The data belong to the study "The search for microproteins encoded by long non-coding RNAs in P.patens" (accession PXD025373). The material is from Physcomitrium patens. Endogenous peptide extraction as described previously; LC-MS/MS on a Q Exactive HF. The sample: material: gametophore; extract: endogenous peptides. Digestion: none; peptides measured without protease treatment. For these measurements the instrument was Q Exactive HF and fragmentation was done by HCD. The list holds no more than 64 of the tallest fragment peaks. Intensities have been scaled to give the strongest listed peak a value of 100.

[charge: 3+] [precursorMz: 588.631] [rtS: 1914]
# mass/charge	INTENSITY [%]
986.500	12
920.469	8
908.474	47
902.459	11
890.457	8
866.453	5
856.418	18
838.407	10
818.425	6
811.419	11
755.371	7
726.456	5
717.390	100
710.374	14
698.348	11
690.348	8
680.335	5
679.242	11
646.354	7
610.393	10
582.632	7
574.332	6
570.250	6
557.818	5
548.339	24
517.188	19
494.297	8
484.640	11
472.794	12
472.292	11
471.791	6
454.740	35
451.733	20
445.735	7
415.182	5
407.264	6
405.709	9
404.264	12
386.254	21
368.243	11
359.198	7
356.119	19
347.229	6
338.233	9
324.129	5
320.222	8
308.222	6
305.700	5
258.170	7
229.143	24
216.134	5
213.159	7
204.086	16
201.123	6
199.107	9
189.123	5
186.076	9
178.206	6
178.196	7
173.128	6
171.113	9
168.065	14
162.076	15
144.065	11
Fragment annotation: y2-H2O+ at 201.123, y3+ at 347.229, int. PTTD at 415.182, y8-H2O++ at 445.735, y8++ at 454.740, y4+ at 494.297, int. PEGQGT at 570.250, prec-H2O+++ at 582.632, b7-H2O+ at 680.335, int. PTTDFK at 690.348, b7+ at 698.348, y6+ at 710.374, b8+ at 755.371, y7+ at 811.419, b9-H2O+ at 838.407, b9+ at 856.418, y8-H2O+ at 890.457, y8+ at 908.474
Match: ASKPEGQGTPTTDFKSL
Estimated confidence: 0.90
Alternatives: n/a
Formula: C76H122N20O28; Intensity explained: 28%; From protein: NAD(P)-binding domain-containing protein (LOC112286859, A0A7I4EGY4); Protein positions: 251-267; Observed mass: 1762.871 Da; Stretches of unproven order: A1-Q7, T12-D13, K15-L17